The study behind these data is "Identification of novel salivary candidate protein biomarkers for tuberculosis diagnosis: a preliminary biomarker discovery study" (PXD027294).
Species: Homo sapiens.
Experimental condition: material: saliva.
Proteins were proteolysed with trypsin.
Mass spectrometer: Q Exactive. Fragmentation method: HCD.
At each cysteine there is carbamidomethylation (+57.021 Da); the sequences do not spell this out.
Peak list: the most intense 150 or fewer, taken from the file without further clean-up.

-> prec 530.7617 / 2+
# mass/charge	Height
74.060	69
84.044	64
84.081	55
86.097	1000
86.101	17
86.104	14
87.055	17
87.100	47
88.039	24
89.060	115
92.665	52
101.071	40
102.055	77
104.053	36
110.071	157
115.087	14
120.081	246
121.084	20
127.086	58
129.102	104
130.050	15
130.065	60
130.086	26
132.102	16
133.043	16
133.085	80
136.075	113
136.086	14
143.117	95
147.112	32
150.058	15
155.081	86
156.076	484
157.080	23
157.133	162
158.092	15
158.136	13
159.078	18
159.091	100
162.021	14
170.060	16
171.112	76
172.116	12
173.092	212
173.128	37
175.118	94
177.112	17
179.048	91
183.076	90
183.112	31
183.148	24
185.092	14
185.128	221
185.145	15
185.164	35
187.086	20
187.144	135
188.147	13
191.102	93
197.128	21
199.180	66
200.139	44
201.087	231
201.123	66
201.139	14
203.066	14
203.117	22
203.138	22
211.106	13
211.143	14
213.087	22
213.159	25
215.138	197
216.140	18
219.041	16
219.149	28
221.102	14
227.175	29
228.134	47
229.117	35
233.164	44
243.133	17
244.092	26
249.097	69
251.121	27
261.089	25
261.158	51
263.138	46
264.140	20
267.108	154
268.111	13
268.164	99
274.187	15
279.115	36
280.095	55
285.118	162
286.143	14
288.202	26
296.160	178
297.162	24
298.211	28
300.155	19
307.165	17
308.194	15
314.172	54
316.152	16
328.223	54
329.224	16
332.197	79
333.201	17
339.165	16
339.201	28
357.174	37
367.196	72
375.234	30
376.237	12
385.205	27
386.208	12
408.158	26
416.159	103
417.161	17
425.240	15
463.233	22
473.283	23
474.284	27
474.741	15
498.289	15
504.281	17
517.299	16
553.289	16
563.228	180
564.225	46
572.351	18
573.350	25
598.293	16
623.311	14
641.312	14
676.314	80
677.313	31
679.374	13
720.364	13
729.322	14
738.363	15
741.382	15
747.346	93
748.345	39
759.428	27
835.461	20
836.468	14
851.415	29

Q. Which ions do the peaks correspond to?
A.
84.044,imm E-H2O
86.097,imm L/I
102.055,a1
104.053,imm M
110.071,imm H
120.081,imm F
121.084,imm F+i
156.076,y1
157.080,y1+i
157.133,internal AI-CO
158.136,internal AI-CO+i
173.092,a2
183.076,b2-H2O
185.128,internal AI
201.087,b2
233.164,internal IF-CO
251.121,internal FM-CO
261.089,internal ME
261.158,internal IF
267.108,y2-H2O
268.111,y2-H2O+i
279.115,internal FM
285.118,y2
296.160,b3-H2O
297.162,b3-H2O+i
298.211,internal IAI
314.172,b3
332.197,internal AIF
333.201,internal AIF+i
367.196,b4-H2O
385.205,b4
386.208,b4+i
408.158,internal FME
416.159,y3
417.161,y3+i
463.233,internal AIFM
498.289,b5
563.228,y4
676.314,y5
677.313,y5+i
747.346,y6
748.345,y6+i

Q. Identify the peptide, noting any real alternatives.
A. EAIAIFMEH (prob. 99%)

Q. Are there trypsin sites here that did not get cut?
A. None present.

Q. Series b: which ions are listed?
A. b2, b3, b4 and b5.